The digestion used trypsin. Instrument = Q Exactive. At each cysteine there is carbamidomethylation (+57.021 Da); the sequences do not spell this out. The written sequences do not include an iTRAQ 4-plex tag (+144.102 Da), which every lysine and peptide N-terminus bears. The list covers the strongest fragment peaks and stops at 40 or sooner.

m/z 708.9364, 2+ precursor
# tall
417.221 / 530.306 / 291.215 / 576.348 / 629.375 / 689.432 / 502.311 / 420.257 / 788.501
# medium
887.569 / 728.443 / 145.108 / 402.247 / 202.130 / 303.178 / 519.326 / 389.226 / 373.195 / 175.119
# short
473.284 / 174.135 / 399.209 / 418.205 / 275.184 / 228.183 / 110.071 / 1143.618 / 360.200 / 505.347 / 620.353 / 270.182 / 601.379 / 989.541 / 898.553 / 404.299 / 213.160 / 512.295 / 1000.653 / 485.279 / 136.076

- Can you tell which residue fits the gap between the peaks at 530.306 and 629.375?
  The gap comes to 99.069. The residue that fits is valine (V), residue mass 99.068.

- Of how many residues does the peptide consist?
  It has 11 residues.

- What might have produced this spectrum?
  GTNIVVLGVEK, firm, 99%

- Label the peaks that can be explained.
  b3 at 417.221 | b4 at 530.306 | y1 at 291.215 | y4 at 576.348 | b5 at 629.375 | y5 at 689.432 | a4 at 502.311 | y2 at 420.257 | y6 at 788.501 | y7 at 887.569 | b6 at 728.443 | tag ion at 145.108 | y2-H2O at 402.247 | b1 at 202.130 | b2 at 303.178 | y3 at 519.326 | a3 at 389.226 | a1 at 174.135 | b3-H2O at 399.209 | a2 at 275.184 | int. VLG at 270.182 | a5 at 601.379 | b8 at 898.553 | int. IV at 213.160 | b4-H2O at 512.295 | y8 at 1000.653

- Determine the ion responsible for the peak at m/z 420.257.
  Identity of m/z 420.257: y2 - the last 2 residues (EK), charge 1+.

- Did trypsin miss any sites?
  There are none.

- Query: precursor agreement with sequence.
  The calculated m/z comes out at 708.9369, for an error of -0.6 ppm.

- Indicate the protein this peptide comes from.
  Proteasome subunit alpha type-8 (Psma8, Q9CWH6), residues 39 to 49.